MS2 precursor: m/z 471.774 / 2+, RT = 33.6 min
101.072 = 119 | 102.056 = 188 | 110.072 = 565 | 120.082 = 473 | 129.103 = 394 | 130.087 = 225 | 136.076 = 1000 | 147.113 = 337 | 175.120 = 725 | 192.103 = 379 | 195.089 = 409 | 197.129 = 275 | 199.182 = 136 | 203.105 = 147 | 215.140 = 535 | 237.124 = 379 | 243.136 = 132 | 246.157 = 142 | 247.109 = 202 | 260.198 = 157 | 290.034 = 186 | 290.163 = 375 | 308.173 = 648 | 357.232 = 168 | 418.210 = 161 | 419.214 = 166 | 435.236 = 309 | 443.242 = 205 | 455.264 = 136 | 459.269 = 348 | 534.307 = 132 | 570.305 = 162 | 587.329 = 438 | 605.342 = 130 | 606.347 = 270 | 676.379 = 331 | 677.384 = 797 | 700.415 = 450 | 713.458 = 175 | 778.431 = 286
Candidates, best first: {"EILQNVAR": "99%"}
Mods: none
Formula: C40H71N13O13
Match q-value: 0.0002
Source protein: Rapamycin-insensitive companion of mTOR (RICTOR, Q6R327)
Position in protein: 40-47
Protein's organism: Homo sapiens
Observed mass: 941.533 Da
Order not shown by the fragments: E1-I2, N5-V6
Labelled peaks:
ion	m/z
imm(Q)	101.072
a1	102.056
y1	175.120
a2	215.140
b2	243.136
y2	246.157
internal-LQNV	455.264
y4	459.269
y5-NH3	570.305
y5	587.329
y6	700.415
Probable second peptide in the scan: YTAAVPYR, 2+, precursor 470.75. Ions: y3 435.236, y4 534.307, y5 605.342, y6 676.379

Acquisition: The sample was sourced from Homo sapiens. Sample details: strain: U-2 OS; material: cells. Digest: trypsin. Fragment spectra were generated by HCD and measured on Q Exactive HF.